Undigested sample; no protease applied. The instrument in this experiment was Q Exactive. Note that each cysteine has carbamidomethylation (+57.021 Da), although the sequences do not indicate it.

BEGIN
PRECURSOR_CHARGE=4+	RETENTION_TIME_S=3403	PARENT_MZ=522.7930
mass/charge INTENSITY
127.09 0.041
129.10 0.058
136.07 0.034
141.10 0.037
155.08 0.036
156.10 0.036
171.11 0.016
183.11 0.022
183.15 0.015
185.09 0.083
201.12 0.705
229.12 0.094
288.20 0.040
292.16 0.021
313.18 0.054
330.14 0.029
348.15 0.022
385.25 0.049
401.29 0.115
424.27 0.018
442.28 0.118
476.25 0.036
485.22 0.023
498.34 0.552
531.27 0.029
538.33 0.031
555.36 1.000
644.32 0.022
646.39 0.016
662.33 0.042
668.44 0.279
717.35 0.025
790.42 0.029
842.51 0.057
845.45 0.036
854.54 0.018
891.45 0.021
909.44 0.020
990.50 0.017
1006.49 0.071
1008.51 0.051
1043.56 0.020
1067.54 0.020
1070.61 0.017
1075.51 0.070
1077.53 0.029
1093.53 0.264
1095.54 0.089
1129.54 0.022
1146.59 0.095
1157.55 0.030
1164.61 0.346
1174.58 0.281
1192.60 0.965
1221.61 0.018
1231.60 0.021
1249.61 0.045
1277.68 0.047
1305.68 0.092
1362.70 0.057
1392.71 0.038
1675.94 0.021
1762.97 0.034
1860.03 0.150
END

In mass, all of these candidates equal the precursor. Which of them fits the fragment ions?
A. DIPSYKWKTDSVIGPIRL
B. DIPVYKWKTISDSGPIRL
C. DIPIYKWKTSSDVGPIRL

Option A, DIPSYKWKTDSVIGPIRL.

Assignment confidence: high
Assigned peaks:
288.20 → y2
401.29 → y3
498.34 → y4
555.36 → y5
668.44 → y6
854.54 → y8
1070.61 → y10
1675.94 → y14
1762.97 → y15
1860.03 → y16
229.12 → b2
538.33 → y5-NH3
201.12 → a2
127.09 → GP-CO internal
155.08 → GP internal
171.11 → IG internal
185.09 → PS internal
292.16 → YK internal
330.14 → PSY-H2O internal
348.15 → PSY internal
424.27 → GPIR internal
476.25 → PSYK internal
662.33 → PSYKW internal
790.42 → PSYKWK internal
136.07 → Y immonium